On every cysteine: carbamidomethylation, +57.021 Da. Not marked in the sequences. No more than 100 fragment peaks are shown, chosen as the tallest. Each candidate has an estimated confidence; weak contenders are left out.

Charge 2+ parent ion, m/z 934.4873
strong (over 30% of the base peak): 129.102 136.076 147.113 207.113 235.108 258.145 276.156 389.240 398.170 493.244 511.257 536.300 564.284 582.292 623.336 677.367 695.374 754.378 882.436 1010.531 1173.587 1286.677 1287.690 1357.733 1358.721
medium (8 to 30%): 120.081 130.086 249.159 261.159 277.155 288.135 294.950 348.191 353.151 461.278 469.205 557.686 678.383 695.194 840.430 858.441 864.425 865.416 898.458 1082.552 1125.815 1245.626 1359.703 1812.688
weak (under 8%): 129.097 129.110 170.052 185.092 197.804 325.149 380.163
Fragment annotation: 398.170 is b3, 564.284 is b5-H2O, 1010.531 is y8, 1173.587 is y9, 136.076 is Y immonium, 582.292 is b5, 623.336 is y5, 276.156 is y2, 235.108 is b2, 882.436 is y7, 129.102 is y1-H2O, 207.113 is a2, 1287.690 is y10 isotope, 677.367 is b6-H2O, 1286.677 is y10, 754.378 is y6, 493.244 is b4-H2O, 1357.733 is y11, 695.374 is b6, 258.145 is y2-H2O, 389.240 is y3, 536.300 is y4, 511.257 is b4, 147.113 is y1, 865.416 is y7-NH3, 130.086 is y1-NH3, 120.081 is F immonium, 858.441 is b7, 348.191 is internal-YLA, 864.425 is y7-H2O, 277.155 is internal-YL, 249.159 is internal-YL-CO, 1245.626 is b10, 840.430 is b7-H2O, 461.278 is internal-YLAL, 261.159 is internal-FL, 380.163 is b3-H2O
Likeliest peptide: SFYLALYKQMSFLEK (confidence 99%)
Modifications: none; Chemical formula: C90H134N18O23S; Bonds covered: 13 of 14; Source protein: Ribosome quality control complex subunit TCF25 (TCF25, Q9BQ70); Protein positions: 342-356; Taxon: Homo sapiens; Residues the ladder does not order: S1-F2

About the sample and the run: Sample from Homo sapiens. Protein cleavage by trypsin. The peptide ions were fragmented by HCD.